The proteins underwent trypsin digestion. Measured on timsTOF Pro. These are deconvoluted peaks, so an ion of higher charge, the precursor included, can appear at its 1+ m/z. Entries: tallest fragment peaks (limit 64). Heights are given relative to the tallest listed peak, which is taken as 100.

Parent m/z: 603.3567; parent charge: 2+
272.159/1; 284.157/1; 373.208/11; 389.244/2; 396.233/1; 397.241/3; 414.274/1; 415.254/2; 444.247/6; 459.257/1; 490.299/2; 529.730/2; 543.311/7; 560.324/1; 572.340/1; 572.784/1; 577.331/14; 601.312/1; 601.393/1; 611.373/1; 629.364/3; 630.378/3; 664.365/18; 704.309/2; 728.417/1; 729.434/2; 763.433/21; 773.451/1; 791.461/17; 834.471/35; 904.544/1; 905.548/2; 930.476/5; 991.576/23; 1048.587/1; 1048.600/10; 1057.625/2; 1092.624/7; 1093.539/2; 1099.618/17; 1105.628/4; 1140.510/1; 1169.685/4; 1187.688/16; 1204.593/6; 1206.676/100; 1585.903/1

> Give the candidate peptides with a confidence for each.
LTSIK[+86.0368]STTLR (high)

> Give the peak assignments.
284.157 = b3-H2O, 396.233 = y6²⁺, 397.241 = b4-H2O, 415.254 = b4, 490.299 = y4, 577.331 = y5, 611.373 = b5-H2O, 773.451 = y6-H2O, 791.461 = y6, 904.544 = y7, 991.576 = y8, 1092.624 = y9

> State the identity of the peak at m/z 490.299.
m/z 490.299 corresponds to y4, i.e. the last 4 residues (TTLR), charge 1+.

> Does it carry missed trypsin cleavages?
The peptide contains none.